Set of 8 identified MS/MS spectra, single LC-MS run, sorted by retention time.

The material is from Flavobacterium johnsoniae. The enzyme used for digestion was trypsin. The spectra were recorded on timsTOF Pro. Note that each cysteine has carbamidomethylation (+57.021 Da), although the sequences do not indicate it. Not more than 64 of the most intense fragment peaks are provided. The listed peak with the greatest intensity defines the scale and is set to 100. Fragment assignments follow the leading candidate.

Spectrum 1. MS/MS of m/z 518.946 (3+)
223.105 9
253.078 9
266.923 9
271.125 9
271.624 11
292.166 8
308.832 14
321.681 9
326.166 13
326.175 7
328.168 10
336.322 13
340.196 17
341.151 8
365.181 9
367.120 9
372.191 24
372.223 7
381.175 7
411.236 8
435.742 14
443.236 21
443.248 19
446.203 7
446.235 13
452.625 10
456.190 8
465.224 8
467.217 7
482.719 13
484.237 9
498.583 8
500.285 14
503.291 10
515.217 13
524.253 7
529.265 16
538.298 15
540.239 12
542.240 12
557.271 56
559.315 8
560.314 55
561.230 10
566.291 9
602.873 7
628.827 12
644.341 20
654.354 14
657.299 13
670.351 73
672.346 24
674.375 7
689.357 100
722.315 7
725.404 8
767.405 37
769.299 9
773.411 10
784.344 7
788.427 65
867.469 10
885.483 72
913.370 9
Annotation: 503.29 -> y4; 560.31 -> y5; 689.36 -> y6; 788.43 -> y7; 885.48 -> y8; 443.25 -> y8^2; 372.19 -> b4; 557.27 -> b6; 670.35 -> b7; 767.41 -> b8; 867.47 -> y8-18; 540.24 -> b6-17; 484.24 -> internal PVEGT
Peptide candidates: {"GGKEGQLPVEGTINR": "99%"}
Share of listed intensity explained: 50% | Bond coverage: 7 of 14 | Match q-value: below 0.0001

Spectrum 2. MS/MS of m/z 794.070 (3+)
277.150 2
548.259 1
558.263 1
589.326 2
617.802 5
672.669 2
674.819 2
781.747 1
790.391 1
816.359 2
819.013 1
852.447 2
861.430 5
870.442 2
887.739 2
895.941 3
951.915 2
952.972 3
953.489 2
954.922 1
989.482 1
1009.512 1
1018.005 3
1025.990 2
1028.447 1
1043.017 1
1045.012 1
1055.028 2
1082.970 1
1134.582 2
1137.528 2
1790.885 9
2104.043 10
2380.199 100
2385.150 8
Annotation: 1137.53 -> y8; 617.80 -> y9^2; 1790.89 -> y14; 895.94 -> y14^2; 2104.04 -> y17; 277.15 -> b2; 790.39 -> b7
Peptide candidates: {"LYAEIAEVKEPYDRDNLWR": "90%"}
Share of listed intensity explained: 17% | Bond coverage: 5 of 18 | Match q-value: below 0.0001

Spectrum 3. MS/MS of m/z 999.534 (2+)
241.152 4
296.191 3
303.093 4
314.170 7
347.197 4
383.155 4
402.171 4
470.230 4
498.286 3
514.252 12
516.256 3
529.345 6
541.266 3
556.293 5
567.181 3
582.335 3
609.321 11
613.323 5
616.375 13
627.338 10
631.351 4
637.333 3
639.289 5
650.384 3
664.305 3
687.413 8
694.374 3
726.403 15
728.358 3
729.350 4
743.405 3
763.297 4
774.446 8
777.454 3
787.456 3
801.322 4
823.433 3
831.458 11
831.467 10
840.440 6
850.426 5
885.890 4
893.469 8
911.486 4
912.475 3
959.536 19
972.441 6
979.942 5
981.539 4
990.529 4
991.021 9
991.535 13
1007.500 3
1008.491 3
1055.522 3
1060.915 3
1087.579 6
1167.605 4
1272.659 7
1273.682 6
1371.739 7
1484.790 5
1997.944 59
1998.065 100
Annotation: 529.35 -> y4; 616.38 -> y5; 687.41 -> y6; 774.45 -> y7; 831.47 -> y8; 959.54 -> y9; 1087.58 -> y10; 1272.66 -> y12; 1371.74 -> y13; 1484.79 -> y14; 514.25 -> b5; 627.34 -> b6; 726.40 -> b7; 840.44 -> b8; 911.49 -> b9; 1167.61 -> b11; 383.16 -> b4-18; 609.32 -> b6-18; 823.43 -> b8-17; 893.47 -> b9-18; 990.53 -> precursor-18^2; 991.02 -> precursor-17^2; 1998.07 -> precursor; 314.17 -> internal AEI
Peptide candidates: {"EAAEIIVNAQQGSASLLQR": "99%"}
Share of listed intensity explained: 56% | Bond coverage: 11 of 18 | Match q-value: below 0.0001

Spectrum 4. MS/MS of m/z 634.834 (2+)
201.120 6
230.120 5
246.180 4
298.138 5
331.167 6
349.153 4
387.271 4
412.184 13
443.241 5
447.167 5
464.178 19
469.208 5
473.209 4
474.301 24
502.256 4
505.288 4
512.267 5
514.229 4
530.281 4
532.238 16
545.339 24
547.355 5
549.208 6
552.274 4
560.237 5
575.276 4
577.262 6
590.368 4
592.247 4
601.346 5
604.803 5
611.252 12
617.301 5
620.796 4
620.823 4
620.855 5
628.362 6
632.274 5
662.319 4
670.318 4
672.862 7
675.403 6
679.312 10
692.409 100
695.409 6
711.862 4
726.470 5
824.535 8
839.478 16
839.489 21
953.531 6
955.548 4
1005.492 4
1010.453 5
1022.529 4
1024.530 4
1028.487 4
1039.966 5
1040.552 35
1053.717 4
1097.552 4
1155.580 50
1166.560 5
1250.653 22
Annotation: 387.27 -> y3; 474.30 -> y4; 545.34 -> y5; 692.41 -> y6; 839.48 -> y7; 1040.55 -> y9; 1155.58 -> y10; 577.26 -> b5; 512.27 -> y9-17^2; 298.14 -> b3-18; 412.18 -> b4-18; 560.24 -> b5-17; 349.15 -> internal SNF; 464.18 -> internal DSNF
Peptide candidates: {"IDSNFFASVIR": "99%"}
Share of listed intensity explained: 51% | Bond coverage: 7 of 10 | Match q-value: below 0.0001

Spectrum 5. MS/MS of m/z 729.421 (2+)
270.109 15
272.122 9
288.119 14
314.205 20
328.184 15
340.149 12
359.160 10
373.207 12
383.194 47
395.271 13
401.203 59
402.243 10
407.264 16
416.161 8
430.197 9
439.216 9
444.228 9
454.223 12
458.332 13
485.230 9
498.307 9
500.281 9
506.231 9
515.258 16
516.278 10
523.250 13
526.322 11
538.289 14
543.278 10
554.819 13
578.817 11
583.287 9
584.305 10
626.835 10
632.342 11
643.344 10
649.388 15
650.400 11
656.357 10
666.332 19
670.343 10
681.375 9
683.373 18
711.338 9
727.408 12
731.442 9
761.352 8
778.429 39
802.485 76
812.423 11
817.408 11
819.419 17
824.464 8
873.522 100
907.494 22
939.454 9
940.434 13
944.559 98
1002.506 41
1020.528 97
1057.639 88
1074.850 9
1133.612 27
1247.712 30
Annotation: 458.33 -> y4; 802.49 -> y7; 873.52 -> y8; 944.56 -> y9; 1057.64 -> y10; 288.12 -> b3; 401.20 -> b4; 656.36 -> b7; 270.11 -> b3-18; 383.19 -> b4-18; 373.21 -> a4; 314.21 -> internal SLI; 498.31 -> internal WVLV
Peptide candidates: {"AESLIAAGTWVLVK": "90%"}
Share of listed intensity explained: 42% | Bond coverage: 6 of 13 | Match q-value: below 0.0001

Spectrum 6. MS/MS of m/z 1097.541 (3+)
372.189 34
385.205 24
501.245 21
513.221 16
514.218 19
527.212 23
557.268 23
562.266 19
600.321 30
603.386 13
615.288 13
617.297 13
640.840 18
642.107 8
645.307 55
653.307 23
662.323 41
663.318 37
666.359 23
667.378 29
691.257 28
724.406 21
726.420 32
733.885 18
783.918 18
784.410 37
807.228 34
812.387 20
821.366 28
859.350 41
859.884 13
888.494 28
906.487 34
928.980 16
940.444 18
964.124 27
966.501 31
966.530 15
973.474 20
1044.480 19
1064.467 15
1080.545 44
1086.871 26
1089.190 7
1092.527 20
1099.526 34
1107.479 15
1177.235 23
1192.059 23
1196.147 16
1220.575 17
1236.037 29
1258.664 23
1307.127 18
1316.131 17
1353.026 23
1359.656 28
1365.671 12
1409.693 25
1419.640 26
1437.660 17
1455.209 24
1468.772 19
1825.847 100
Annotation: 667.38 -> y5; 724.41 -> y6; 966.50 -> y8; 1080.55 -> y9; 640.84 -> y11^2; 733.89 -> y12^2; 888.49 -> y15^2; 662.32 -> b7; 1107.48 -> b11; 603.39 -> y5-64; 557.27 -> b6-18
Peptide candidates: {"GTMALTSPSCTSFSSPIVWSINNQGM[Oxidation]FILK": "90%"}
Share of listed intensity explained: 18% | Bond coverage: 9 of 29 | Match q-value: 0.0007

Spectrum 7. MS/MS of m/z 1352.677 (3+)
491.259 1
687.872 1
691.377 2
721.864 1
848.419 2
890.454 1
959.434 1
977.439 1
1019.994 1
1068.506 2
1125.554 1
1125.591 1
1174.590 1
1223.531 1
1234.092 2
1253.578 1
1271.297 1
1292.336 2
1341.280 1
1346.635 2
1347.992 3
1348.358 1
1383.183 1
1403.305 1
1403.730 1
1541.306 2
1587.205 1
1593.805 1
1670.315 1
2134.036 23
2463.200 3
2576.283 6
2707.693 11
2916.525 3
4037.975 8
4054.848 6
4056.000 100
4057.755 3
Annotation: 687.87 -> y12^2; 890.45 -> y15^2; 2134.04 -> y18; 1174.59 -> y20^2; 2463.20 -> y21; 2576.28 -> y22; 2916.53 -> y25; 848.42 -> b7; 977.44 -> b8; 1253.58 -> b10; 1593.81 -> b13; 959.43 -> b8-18; 4056.00 -> precursor
Peptide candidates: {"LDFLTEEEYLNILDTLPQENQYLDDLDPNKFVAK": "90%"}
Share of listed intensity explained: 71% | Bond coverage: 10 of 33 | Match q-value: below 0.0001

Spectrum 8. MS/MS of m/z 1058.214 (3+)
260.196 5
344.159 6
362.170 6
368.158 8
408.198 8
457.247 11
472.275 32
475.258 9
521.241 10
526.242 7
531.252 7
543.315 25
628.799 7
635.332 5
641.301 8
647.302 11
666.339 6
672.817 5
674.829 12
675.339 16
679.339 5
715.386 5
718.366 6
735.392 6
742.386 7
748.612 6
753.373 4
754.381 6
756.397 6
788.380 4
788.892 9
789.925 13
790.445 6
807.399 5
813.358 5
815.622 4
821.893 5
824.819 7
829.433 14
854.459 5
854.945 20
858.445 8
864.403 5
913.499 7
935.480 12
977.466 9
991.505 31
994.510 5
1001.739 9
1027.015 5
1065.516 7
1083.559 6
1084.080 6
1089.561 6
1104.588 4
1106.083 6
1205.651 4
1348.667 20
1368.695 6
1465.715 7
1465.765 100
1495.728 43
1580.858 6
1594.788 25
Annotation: 260.20 -> y2; 472.28 -> y4; 543.32 -> y5; 991.51 -> y9; 1104.59 -> y10; 1205.65 -> y11; 1368.70 -> y12; 1465.77 -> y13; 789.93 -> y14^2; 994.51 -> y17^2; 829.43 -> b9; 1348.67 -> b14; 1495.73 -> b15; 1594.79 -> b16; 754.38 -> b8-18; 344.16 -> internal PYT-18; 362.17 -> internal PYT; 368.16 -> internal GYF; 475.26 -> internal LPYT; 647.30 -> internal PYTIGD
Peptide candidates: {"LGASALMQGLADGYFVLPYTIGDYLAPDIK": "90%"}
Share of listed intensity explained: 54% | Bond coverage: 13 of 29 | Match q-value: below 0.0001